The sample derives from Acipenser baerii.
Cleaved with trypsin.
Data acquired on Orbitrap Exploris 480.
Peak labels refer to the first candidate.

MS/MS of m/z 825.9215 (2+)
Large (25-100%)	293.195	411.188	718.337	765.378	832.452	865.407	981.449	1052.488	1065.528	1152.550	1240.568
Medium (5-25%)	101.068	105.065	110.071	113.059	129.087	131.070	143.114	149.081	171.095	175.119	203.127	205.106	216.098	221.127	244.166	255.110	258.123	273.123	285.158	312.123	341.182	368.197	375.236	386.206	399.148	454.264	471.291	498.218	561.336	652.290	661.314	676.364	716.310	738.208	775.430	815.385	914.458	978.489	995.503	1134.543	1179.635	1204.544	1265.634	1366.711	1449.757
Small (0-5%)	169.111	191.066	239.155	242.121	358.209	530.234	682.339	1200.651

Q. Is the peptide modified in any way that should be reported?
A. None to report.

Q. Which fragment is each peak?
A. y2 244.166 | y7 661.314 | y8 718.337 | y9 865.407 | y10 978.489 | y11 1065.528 | y12 1152.550 | y13 1265.634 | b3 285.158 | b4 386.206 | y12-H2O 1134.543 | b4-H2O 368.197 | a4 358.209

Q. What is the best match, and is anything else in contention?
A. LGNTISSLFGGGSSEPK
Certainty: very high, 99%